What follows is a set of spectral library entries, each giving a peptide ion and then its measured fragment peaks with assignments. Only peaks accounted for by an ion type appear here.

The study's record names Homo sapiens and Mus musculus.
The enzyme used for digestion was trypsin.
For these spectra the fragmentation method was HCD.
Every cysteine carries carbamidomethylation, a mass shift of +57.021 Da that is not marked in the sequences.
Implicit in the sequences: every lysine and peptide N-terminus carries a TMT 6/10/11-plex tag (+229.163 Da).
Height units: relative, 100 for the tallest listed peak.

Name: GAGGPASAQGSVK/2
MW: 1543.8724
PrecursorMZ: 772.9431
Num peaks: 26
230.169 100 tag ion
259.196 5 a_1
287.190 17 b_1
330.233 14 a_2
358.228 28 b_2
376.275 71 y_1
415.250 14 b_3
444.274 13 a_4
472.271 27 b_4
475.344 10 y_2
612.368 12 a_6
619.396 26 y_4
640.359 19 b_6
727.395 24 b_7
747.459 14 y_5
764.433 7 p-NH3^2
798.434 13 b_8
818.500 9 y_6
887.517 23 y_7-H2O
905.518 13 y_7
926.487 13 b_9
976.557 7 y_8
1070.542 14 b_11
1073.604 12 y_9
1169.609 12 b_12
1187.641 18 y_11
Estimated confidence: 99%

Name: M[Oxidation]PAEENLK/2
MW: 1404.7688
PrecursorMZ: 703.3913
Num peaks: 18
230.170 52 tag ion
298.141 2 internal-PAE
376.276 23 y_1
377.206 12 b_1
427.184 2 internal-PAEE
481.298 3 b_3-CH4SO
489.361 7 y_2
515.294 3 y_7^2
603.405 9 y_3
610.342 5 b_4-CH4SO
671.395 100 p-CH4SO^2
732.447 6 y_4
739.386 4 b_5-CH4SO
853.430 6 b_6-CH4SO
861.492 4 y_5
932.526 3 y_6
966.510 3 b_7-CH4SO
1029.583 25 y_7
Estimated confidence: 99%

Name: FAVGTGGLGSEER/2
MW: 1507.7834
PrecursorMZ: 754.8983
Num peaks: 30
158.092 7 y_1-NH3
175.119 40 y_1
230.170 100 tag ion
287.135 8 y_2-NH3
304.162 42 y_2
349.244 24 a_1
377.239 43 b_1
420.281 16 a_2
448.276 53 b_2
519.349 9 a_3
547.344 26 b_3
560.232 5 y_5-NH3
577.260 5 y_5
604.366 11 b_4
677.418 4 a_5
705.413 7 b_5
745.899 12 p-H2O^2
747.365 4 y_7
762.432 7 b_6
804.385 11 y_8
819.455 25 b_7
904.545 4 a_8
905.430 5 y_9
932.539 8 b_8
962.453 31 y_10
989.561 8 b_9
1061.522 20 y_11
1076.594 5 b_10
1132.558 29 y_12
1205.636 5 b_11
Estimated confidence: 99%

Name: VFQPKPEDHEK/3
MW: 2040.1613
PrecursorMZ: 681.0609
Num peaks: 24
110.071 4 imm(H)
230.170 100 tag ion
276.133 5 internal-FQ
301.244 25 a_1
329.239 36 b_1
376.276 30 y_1
448.313 6 a_2
455.319 8 internal-PK
476.307 20 b_2
492.255 5 y_6^2
505.320 18 y_2
529.843 17 b_5^2
576.375 8 a_3
604.367 30 b_3
642.379 49 y_3
700.405 28 b_8^2
719.411 27 y_8^2
757.406 7 y_4
774.926 7 y_9-NH3^2
833.460 4 b_10^2
856.975 6 y_10^2
933.507 4 internal-PKPEDH
983.504 44 y_6
1437.813 4 y_8
Estimated confidence: 99%